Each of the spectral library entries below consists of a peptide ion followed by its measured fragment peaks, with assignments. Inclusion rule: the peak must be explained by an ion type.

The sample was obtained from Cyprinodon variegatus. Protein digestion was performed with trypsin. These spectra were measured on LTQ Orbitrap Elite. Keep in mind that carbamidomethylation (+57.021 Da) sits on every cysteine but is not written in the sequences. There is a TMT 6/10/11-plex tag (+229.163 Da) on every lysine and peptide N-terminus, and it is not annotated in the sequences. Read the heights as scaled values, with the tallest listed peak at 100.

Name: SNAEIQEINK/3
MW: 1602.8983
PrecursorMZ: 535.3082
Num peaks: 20
101.071 8 immonium Q
102.055 10 immonium E
230.170 31 cleaved tag
258.109 3 int(QE)
317.202 4 b1
376.276 17 y1
403.251 3 a2
431.245 19 b2
473.292 5 y2-NH3
474.287 17 a3
490.318 43 y2
502.282 35 b3
603.330 25 a4
603.401 15 y3
631.324 100 b4
716.414 6 a5
732.445 10 y4
744.408 16 b5
843.476 4 y5-NH3
872.466 6 b6
Match confidence: 99%